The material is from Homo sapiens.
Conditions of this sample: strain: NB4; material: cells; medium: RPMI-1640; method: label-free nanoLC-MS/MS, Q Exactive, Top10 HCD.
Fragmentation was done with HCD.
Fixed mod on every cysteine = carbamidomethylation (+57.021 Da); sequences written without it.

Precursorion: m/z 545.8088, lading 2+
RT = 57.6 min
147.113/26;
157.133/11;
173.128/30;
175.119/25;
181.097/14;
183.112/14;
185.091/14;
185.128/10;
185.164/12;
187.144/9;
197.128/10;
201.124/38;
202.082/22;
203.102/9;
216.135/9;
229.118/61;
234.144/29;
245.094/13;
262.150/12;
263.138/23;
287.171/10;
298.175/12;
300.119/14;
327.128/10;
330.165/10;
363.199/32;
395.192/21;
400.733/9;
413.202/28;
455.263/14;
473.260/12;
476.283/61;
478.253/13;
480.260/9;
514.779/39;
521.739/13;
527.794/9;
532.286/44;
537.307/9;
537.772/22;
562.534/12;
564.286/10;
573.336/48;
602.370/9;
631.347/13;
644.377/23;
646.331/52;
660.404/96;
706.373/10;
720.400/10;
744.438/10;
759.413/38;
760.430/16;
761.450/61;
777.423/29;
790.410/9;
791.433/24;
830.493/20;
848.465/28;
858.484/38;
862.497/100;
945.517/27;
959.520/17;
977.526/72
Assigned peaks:
175.119	y1
262.150	y2
363.199	y3
476.283	y4
660.404	y6
761.450	y7
862.497	y8
977.526	y9
229.118	b2
330.165	b3
959.520	y9-H2O
480.260	y9-H2O^2
413.202	b4-H2O
201.124	a2
157.133	internal LA-CO
185.091	internal TT-H2O
185.128	internal LA
203.102	internal TT
Leading candidate: IDTTLAITSR
Reliability: firm, 99%
Other candidates: -
PTMs: none; Chemical formula: C46H83N13O17; Monoisotopic mass: 1089.6030 Da; Share of listed intensity explained: 43%; Species: Homo sapiens; Precursor neutral mass: 1089.603 Da